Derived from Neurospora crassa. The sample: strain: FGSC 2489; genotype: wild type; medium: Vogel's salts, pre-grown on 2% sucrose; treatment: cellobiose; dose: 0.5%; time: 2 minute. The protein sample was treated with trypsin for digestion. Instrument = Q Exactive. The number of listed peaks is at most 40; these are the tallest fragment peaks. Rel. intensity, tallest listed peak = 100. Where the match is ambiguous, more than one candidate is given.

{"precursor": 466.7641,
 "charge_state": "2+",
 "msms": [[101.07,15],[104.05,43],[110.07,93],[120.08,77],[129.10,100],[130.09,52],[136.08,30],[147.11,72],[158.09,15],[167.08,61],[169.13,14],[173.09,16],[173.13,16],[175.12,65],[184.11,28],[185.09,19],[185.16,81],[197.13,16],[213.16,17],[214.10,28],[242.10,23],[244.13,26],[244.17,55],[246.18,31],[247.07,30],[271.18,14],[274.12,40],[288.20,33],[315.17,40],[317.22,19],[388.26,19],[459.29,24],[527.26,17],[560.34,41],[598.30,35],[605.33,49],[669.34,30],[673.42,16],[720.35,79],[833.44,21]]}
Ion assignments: [(101.07, "a1"), (104.05, "imm. M"), (129.10, "y1-H2O"), (130.09, "y1-NH3"), (147.11, "y1"), (242.10, "b2-H2O"), (244.13, "internal TAA"), (246.18, "y2"), (315.17, "internal TAAA"), (317.22, "y3"), (388.26, "y4"), (459.29, "y5"), (527.26, "b5-H2O"), (560.34, "y6"), (598.30, "b6-H2O"), (669.34, "b7-H2O"), (673.42, "y7")]
Potential peptides:
1) QMITAAAVK 0.99
PTMs: none
Calculated monoisotopic mass: 931.5161 Da
Precursor error: -2.6 ppm
Explained intensity: 40%
Backbone bonds with an ion: 7 of 8
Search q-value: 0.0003
Species: Neurospora crassa
Observed mass: 931.514 Da
Residues the ladder does not order: Q1-M2